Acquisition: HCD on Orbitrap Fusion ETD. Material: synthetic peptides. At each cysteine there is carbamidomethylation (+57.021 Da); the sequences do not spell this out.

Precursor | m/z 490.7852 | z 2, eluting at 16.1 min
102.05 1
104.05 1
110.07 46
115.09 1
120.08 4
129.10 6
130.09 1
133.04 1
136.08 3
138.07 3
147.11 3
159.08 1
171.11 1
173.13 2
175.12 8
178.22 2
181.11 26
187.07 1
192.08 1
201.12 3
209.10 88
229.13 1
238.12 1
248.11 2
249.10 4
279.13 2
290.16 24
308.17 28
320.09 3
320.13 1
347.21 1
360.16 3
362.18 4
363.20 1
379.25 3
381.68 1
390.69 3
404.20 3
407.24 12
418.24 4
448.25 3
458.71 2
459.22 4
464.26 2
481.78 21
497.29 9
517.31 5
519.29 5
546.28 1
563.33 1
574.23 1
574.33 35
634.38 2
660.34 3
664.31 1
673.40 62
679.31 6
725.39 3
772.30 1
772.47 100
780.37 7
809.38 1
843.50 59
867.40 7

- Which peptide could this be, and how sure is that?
  HAVVGVATAR
Certainty: 99%

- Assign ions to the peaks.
  110.07 (Imm-H), 171.11 (int AV), 175.12 (y1), 181.11 (a2), 209.10 (b2), 229.13 (y2-NH3), 290.16 (b3-H2O), 308.17 (b3), 347.21 (y3), 379.25 (a4), 407.24 (b4), 418.24 (y4), 464.26 (b5), 481.78 (precursor-H2O^2), 517.31 (y5), 563.33 (b6), 574.33 (y6), 673.40 (y7), 772.47 (y8), 843.50 (y9)

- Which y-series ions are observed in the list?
  y1, y3, y4, y5, y6, y7, y8 and y9.